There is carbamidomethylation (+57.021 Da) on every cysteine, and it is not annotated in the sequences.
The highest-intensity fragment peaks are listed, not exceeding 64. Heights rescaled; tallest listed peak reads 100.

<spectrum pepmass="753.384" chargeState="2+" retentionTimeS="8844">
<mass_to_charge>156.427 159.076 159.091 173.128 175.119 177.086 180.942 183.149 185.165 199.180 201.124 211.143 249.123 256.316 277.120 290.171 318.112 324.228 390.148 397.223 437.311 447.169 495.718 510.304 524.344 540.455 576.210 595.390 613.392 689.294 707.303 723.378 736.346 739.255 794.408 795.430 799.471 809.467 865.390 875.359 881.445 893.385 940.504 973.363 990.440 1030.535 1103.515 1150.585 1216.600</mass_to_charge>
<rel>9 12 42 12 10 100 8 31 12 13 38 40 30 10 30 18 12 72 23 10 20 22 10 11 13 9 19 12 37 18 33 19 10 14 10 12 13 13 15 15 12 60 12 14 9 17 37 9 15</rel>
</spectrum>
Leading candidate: EFMGELWPLLLSA - high, 99%
Molecular formula: C72H108N14O19S | Theoretical neutral mass: 1504.7636 Da | Cleavages seen: 7 of 12 | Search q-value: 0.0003 | Observed mass: 1504.753 Da | Termini: one end was not made by the enzyme | Residues whose order the peaks leave open: E1-F2, M3-L6, S12-A13
Explained peaks:
m/z 159.08: y2-H2O
m/z 159.09: imm. W
m/z 173.13: int. LS-CO
m/z 177.09: y2
m/z 183.15: int. PL-CO
m/z 201.12: int. LS
m/z 211.14: int. PL
m/z 249.12: a2
m/z 277.12: b2
m/z 290.17: y3
m/z 318.11: int. MGE
m/z 324.23: int. PLL
m/z 390.15: b3-H2O
m/z 397.22: int. LWP
m/z 437.31: int. PLLL
m/z 447.17: b4-H2O
m/z 510.30: int. LWPL
m/z 524.34: int. PLLLS
m/z 576.21: b5-H2O
m/z 595.39: y6-H2O
m/z 613.39: y6
m/z 689.29: b6-H2O
m/z 707.30: b6
m/z 799.47: y7
m/z 865.39: a7
m/z 893.39: b7
m/z 990.44: b8
m/z 1103.52: b9
m/z 1216.60: b10

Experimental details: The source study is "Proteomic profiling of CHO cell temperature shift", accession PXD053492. Sample origin: Cricetulus griseus. The sample: strain: CHO-K1 (monoclonal antibody producing); material: cells; medium: SFM-II; treatment: temperature shift to 31 °C. Proteolysis: trypsin. For these measurements the instrument was Orbitrap Eclipse and fragmentation was done by HCD.